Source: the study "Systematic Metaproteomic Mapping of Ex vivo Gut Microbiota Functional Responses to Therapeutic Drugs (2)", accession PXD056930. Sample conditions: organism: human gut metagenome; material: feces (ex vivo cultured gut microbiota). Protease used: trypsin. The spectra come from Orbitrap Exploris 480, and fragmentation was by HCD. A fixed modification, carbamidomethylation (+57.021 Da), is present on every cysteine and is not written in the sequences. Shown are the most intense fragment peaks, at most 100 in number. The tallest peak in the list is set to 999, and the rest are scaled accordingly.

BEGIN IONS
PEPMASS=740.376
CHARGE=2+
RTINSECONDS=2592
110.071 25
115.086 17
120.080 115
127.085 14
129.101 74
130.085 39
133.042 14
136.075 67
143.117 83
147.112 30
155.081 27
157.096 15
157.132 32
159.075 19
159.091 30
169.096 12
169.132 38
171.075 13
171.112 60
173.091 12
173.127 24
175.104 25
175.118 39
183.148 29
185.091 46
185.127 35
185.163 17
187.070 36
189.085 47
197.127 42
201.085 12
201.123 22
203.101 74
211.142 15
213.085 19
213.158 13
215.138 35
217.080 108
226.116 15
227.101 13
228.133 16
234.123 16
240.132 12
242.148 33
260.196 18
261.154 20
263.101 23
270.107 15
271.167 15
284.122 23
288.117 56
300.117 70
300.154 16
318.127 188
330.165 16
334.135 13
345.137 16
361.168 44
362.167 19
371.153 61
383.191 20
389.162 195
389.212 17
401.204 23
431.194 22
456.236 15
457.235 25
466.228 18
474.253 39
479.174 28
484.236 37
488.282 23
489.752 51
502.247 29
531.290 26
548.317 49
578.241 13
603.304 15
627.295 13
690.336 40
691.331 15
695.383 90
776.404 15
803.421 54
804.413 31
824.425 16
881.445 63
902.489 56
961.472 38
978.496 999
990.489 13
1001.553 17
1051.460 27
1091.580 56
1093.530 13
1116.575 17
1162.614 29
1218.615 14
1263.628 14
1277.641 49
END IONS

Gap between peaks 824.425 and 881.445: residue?
The peaks are 57.020 apart, matching glycine (G) with residue mass 57.021.

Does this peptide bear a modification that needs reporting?
No, nothing to report.

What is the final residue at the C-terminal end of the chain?
R, that is, arginine.

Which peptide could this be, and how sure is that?
TTDALPGEFPYLR (0.99)

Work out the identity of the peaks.
120.080 imm. F
127.085 int. PG-CO
136.075 imm. Y
155.081 int. PG
157.132 int. AL-CO
159.075 int. DA-CO
175.104 a2
175.118 y1
183.148 int. LP-CO
185.091 b2-H2O
185.127 int. AL
187.070 int. DA
189.085 int. TD-CO
203.101 b2
211.142 int. LP
217.080 int. TD
270.107 int. TDA-H2O
284.122 int. PGE
288.117 int. TDA
300.117 b3-H2O
300.154 int. DAL
318.127 b3
334.135 int. GEF
361.168 a4
371.153 b4-H2O
389.162 b4
474.253 a5
484.236 b5-H2O
489.752 y8++
502.247 b5
531.290 y4-NH3
548.317 y4
695.383 y5
824.425 y6
881.445 y7
961.472 y8-NH3
978.496 y8
1091.580 y9
1162.614 y10
1277.641 y11

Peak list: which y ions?
y1, y4, y5, y6, y7, y8, y9, y10 and y11.

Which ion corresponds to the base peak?
The identity of the m/z 978.496 peak is y8: the last 8 residues (PGEFPYLR), charge 1+.